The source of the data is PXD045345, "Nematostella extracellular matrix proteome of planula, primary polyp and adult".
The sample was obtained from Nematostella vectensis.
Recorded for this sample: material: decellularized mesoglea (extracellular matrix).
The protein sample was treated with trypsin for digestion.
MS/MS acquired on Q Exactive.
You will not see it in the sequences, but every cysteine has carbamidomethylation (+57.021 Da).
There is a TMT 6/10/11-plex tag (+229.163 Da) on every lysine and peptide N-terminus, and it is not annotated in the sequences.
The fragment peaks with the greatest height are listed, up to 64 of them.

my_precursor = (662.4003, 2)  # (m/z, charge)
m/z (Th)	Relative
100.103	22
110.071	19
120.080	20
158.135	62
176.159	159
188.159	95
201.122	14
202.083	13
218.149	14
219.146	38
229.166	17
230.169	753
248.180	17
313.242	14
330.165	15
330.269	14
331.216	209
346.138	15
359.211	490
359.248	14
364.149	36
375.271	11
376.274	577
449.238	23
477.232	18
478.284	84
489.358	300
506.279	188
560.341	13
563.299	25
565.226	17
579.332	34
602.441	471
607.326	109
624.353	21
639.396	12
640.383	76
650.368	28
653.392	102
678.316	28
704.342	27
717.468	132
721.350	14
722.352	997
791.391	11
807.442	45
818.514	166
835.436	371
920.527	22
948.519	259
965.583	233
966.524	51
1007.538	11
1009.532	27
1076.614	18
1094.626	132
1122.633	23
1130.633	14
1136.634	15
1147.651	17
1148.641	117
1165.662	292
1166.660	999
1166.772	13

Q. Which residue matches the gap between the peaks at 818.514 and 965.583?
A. Subtraction gives 147.069, which matches the residue mass of phenylalanine (F) (147.068).

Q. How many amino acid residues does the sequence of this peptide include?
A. 7 amino acid residues.

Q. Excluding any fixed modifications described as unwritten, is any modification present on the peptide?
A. Nope.

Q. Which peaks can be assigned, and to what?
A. 376.27 y1, 489.36 y2, 602.44 y3, 717.47 y4, 818.51 y5, 965.58 y6, 359.21 b1, 506.28 b2, 607.33 b3, 722.35 b4, 835.44 b5, 948.52 b6, 359.25 y1-17, 704.34 b4-18, 331.22 a1, 478.28 a2, 579.33 a3, 807.44 a5, 920.53 a6, 653.39 precursor-18(2+), 330.17 int. TDI, 346.14 int. FTD-18, 364.15 int. FTD, 477.23 int. FTDI, 120.08 Imm-F, 230.17 cleaved tag

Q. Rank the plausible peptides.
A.
1. EFTDIIK (0.99)

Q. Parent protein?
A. EF-hand domain-containing protein (NEMVEDRAFT_v1g184228, A7S0P5), residues 134 to 140.